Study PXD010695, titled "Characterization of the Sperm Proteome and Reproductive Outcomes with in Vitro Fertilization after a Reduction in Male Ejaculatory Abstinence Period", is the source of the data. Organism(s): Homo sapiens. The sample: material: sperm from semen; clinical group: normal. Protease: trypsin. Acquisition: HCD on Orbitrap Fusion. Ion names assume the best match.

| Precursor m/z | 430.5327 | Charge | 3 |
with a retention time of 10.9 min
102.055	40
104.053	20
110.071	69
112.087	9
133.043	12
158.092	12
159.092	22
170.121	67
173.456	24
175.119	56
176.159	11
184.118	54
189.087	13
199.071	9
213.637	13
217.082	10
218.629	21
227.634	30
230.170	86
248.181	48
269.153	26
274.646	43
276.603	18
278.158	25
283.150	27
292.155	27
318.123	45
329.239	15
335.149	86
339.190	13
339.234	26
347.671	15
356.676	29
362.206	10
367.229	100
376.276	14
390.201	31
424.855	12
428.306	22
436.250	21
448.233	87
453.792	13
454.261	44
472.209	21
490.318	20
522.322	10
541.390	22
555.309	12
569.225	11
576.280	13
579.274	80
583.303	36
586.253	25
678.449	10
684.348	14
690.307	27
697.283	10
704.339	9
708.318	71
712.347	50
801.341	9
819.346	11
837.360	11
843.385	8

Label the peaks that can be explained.
- intact tag, 230.170
- y(2), 335.149
- imm(H), 110.071
- y(1), 175.119
- y(2)-NH3, 318.123
- b(1), 390.201
- y(4), 586.253
- imm(W), 159.092
- y(3), 472.209
- b(2), 576.280
- imm(C(cam)), 133.043
- parent-NH3(3+), 424.855
- y(1)-NH3, 158.092
- y(4)-NH3, 569.225
- y(5)-NH3, 697.283
- a(1), 362.206
- imm(R-NH3), 112.087
- b(3), 704.339

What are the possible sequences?
(tmt)-C(cam)WQNHC(cam)R (prob. 99%)
Likely interfering peptide: (tmt)-HSEEMIC(cam)R (3+), giving y(3) 448.233, b(2) 454.261, y(4) 579.274, b(3) 583.303, y(5) 708.318, b(4) 712.347, y(6) 837.360, b(5) 843.385